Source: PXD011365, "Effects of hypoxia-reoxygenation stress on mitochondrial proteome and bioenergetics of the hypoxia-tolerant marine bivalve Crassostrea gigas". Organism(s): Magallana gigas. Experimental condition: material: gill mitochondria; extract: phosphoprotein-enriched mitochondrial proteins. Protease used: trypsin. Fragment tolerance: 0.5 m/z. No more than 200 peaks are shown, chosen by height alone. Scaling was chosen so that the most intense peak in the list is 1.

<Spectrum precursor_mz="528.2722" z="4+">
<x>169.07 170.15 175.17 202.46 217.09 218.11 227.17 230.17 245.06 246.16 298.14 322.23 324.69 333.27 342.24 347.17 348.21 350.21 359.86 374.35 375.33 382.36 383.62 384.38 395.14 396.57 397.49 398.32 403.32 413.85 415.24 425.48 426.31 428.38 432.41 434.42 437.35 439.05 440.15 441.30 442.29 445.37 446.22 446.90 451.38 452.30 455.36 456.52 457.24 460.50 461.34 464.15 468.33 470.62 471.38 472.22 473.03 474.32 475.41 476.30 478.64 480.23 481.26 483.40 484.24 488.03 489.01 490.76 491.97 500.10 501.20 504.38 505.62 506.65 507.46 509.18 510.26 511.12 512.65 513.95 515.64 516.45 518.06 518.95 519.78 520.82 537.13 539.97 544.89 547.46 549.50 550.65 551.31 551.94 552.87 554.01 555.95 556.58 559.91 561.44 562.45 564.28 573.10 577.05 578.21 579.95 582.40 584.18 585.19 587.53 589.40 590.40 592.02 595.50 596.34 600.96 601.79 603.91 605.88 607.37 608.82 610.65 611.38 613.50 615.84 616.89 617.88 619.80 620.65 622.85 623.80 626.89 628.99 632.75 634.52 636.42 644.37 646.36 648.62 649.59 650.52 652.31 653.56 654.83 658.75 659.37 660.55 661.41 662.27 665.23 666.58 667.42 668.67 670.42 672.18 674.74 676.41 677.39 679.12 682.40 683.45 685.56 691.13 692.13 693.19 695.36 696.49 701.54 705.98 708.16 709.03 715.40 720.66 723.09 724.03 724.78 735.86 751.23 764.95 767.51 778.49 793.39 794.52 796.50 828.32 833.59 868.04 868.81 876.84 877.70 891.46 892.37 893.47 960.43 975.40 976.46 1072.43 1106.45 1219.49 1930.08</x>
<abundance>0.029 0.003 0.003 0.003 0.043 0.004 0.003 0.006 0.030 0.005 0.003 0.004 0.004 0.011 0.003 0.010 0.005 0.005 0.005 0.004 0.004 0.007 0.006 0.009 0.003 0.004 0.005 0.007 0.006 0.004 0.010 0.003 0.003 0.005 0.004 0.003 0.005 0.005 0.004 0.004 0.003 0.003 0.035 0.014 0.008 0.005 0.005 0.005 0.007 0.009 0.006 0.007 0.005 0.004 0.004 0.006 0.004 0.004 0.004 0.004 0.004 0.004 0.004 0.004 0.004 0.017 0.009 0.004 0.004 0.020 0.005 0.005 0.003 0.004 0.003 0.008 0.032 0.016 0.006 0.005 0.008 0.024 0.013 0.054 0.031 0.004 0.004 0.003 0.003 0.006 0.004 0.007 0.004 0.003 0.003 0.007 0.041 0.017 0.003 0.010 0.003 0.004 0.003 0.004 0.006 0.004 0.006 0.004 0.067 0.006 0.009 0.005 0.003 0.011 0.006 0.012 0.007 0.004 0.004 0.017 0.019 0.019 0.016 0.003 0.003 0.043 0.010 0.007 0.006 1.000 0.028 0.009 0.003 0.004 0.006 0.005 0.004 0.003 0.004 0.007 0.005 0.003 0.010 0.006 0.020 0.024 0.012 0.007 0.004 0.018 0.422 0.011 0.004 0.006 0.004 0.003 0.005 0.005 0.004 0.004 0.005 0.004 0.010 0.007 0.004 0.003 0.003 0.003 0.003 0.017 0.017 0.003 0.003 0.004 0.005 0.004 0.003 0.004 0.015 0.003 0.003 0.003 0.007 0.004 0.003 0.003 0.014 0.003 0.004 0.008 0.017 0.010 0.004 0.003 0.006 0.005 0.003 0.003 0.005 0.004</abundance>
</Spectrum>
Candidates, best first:
- IMLSHLVDYFPEFDGAKK, probability 99%
Elemental formula: C99H148N22O27S
Calculated monoisotopic mass: 2109.0605 Da
Mass error: -0.4 ppm
Explained intensity: 55%
Cleavages seen: 6 of 17
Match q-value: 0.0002
Observed mass: 2109.060 Da
Annotated peaks: 217.09 a2, 245.06 b2, 446.22 y8^2+, 510.26 y13^3+, 555.95 y14^3+, 585.19 y15^3+, 622.85 y16^3+, 666.58 y17^3+